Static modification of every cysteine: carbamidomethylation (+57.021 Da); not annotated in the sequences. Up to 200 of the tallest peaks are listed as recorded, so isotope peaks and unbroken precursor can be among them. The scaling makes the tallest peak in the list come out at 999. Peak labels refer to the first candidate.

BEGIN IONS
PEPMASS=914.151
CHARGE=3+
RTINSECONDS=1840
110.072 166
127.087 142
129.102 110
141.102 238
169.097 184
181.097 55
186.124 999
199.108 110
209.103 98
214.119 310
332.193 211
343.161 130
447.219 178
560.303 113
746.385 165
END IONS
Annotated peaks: 110.072 Imm-H; 129.102 y1-H2O; 181.097 int(TP-H2O); 186.124 a2; 199.108 int(TP); 209.103 int(HA); 214.119 b2; 332.193 y3; 343.161 b3; 447.219 y4; 560.303 y5; 746.385 y6
Plausible peptides:
1. NVETTLFQHAITPTLNTLWIN[Deamidated]GQK (prob. 0.90)
Modified residues: deamidation on N21
Chemical formula: C124H194N32O38
Matched intensity: 82%
Bond coverage: 6 of 23
Neutral mass: 2739.431 Da
Residues whose order the peaks leave open: N1-V2, T4-L18, G22-K24

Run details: Proteins were cut into peptides with trypsin. Spectra from Q Exactive.